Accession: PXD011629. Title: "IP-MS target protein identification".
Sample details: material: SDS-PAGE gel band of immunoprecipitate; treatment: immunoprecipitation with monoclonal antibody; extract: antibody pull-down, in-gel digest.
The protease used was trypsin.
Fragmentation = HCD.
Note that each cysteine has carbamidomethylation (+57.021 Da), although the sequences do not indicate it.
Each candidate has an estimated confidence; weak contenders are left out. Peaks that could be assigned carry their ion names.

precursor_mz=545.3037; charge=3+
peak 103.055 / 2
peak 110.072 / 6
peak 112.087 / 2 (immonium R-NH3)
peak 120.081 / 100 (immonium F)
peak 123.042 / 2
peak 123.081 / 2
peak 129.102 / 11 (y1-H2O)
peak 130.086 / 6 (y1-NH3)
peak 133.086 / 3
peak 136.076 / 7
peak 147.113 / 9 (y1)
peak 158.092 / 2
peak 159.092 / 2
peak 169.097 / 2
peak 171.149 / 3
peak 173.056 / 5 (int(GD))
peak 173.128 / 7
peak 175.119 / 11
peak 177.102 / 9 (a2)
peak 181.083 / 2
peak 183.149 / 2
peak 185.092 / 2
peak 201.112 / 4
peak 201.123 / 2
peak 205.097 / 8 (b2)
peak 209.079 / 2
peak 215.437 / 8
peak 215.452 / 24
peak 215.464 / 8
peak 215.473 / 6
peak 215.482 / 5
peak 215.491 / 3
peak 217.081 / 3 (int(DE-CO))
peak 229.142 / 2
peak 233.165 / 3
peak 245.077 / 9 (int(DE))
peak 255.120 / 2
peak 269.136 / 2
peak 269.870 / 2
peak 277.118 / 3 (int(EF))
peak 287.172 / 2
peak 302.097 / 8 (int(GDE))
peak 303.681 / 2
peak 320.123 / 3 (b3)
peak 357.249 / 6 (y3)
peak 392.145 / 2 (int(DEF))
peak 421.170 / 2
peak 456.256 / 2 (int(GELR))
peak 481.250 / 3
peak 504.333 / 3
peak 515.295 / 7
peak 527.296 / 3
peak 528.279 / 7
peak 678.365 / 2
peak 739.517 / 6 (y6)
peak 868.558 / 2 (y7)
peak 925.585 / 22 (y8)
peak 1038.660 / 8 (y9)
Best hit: FGDEFLGELRIPLK (firm, 99%)
Precursor mass error: +1.1 ppm | Backbone bonds with an ion: 8 of 13 | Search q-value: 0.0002 | From protein: Ras GTPase-activating protein 3 (RASA3, Q14644) | Species: Homo sapiens | Precursor neutral mass: 1632.889 Da